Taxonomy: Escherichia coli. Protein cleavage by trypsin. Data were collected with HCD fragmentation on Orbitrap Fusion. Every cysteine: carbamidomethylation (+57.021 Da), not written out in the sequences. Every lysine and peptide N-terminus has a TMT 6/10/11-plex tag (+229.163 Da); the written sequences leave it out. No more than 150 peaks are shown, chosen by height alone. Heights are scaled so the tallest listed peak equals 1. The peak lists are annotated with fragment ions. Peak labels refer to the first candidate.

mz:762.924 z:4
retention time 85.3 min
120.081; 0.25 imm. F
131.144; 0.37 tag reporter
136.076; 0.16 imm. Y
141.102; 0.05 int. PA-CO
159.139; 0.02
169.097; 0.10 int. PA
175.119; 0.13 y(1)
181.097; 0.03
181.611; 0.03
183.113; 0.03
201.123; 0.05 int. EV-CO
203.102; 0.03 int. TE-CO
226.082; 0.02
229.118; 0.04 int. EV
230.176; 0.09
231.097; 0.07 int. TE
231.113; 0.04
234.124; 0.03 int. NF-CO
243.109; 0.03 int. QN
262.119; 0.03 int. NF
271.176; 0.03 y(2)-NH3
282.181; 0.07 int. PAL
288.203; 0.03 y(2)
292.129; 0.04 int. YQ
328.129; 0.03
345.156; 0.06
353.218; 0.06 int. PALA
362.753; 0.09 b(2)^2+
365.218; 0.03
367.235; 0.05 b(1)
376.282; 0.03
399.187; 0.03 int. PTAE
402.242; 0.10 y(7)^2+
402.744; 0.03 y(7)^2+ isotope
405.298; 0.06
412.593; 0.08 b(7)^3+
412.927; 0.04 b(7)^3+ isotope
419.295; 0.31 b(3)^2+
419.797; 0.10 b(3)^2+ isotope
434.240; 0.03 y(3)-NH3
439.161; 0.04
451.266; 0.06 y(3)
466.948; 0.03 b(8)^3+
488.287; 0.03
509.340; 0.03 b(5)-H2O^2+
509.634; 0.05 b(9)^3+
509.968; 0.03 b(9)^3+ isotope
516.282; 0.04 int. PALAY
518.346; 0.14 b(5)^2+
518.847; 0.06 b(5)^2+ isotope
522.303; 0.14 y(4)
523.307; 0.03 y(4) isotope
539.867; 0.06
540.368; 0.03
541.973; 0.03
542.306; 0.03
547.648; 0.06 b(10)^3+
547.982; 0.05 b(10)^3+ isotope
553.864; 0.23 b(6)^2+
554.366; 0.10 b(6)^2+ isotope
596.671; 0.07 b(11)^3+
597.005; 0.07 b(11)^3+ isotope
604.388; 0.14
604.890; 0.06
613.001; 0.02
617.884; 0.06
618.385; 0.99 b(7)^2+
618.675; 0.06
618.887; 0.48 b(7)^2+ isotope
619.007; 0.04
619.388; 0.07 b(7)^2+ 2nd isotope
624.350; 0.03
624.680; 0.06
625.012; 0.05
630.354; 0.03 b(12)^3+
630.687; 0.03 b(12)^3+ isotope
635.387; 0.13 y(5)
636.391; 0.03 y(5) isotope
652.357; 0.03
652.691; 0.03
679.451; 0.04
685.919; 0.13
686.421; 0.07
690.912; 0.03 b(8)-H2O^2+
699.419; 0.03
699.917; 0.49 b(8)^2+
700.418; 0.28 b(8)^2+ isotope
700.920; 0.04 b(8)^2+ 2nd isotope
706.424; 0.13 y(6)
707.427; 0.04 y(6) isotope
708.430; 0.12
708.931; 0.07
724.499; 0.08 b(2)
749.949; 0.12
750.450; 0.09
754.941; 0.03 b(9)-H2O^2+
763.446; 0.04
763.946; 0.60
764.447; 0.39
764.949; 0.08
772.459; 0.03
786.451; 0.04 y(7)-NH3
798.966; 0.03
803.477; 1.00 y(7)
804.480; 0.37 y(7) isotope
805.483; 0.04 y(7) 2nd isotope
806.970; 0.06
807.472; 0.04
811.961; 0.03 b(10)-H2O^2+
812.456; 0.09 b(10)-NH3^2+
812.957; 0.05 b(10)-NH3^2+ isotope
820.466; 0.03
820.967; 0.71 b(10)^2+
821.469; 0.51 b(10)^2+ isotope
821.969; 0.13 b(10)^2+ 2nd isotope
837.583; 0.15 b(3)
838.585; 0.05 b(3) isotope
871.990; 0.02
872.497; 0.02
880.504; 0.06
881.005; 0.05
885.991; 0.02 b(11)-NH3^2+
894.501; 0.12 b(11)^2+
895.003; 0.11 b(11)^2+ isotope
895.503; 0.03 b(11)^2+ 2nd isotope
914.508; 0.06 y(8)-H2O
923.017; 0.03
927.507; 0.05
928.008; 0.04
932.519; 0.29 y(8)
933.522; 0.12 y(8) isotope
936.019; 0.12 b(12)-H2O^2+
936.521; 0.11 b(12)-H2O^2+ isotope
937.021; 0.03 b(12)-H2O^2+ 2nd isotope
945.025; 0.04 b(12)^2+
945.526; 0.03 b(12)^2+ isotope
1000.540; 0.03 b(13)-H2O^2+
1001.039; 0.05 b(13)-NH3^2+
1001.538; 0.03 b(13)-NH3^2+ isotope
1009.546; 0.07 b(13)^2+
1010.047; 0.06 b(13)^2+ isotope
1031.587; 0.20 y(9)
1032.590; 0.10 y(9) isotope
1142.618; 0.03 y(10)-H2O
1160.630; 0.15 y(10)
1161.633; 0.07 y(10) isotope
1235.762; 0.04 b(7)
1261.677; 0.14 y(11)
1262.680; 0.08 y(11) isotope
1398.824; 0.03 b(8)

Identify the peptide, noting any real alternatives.
HKIPTAEYQNFTEVEPALAYLR (0.99)

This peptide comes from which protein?
Phosphoribosylamine--glycine ligase (purD, P15640), residues 115 to 136.

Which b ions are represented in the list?
b1, b2, b3, b5, b6, b7, b8, b9, b10, b11, b12 and b13.

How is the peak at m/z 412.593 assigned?
Assignment for m/z 412.593: b(7)^3+, i.e. the first 7 residues (HKIPTAE), charge 3+.

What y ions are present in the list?
y1, y2, y3, y4, y5, y6, y7, y8, y9, y10 and y11.